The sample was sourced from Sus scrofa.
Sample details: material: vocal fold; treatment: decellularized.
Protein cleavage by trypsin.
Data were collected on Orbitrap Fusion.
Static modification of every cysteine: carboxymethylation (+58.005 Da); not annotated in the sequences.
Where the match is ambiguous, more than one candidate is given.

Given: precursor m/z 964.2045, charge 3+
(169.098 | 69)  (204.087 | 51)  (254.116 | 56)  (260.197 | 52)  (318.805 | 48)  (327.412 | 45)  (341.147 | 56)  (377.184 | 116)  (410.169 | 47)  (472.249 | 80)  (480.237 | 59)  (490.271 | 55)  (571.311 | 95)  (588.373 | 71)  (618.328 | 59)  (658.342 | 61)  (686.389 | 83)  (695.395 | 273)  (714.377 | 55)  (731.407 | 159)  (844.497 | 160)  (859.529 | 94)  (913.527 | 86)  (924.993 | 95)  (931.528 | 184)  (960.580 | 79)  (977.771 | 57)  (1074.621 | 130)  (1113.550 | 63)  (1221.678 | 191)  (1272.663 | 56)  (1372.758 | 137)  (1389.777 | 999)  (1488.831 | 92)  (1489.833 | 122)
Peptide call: TFQLQLLSPSSSIVPAFNTGTITQVIK
Confidence in the match: 0.99
Competing matches: -
Modified residues: none
Precursor error: +2.3 ppm
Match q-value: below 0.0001
Observed mass: 2889.592 Da
Assignments: int(PA) = 169.098 | y2 = 260.197 | b3 = 377.184 | b4 = 490.271 | int(PSSSIV) = 571.311 | y5 = 588.373 | b5 = 618.328 | y13-H2O^2 = 686.389 | y13^2 = 695.395 | b6-NH3 = 714.377 | b6 = 731.407 | b7 = 844.497 | y8 = 859.529 | b8-H2O = 913.527 | b8 = 931.528 | y9 = 960.580 | y10 = 1074.621 | y11 = 1221.678 | b12-NH3 = 1272.663 | y13-NH3 = 1372.758 | y13 = 1389.777 | y14 = 1488.831 | y14 isotope = 1489.833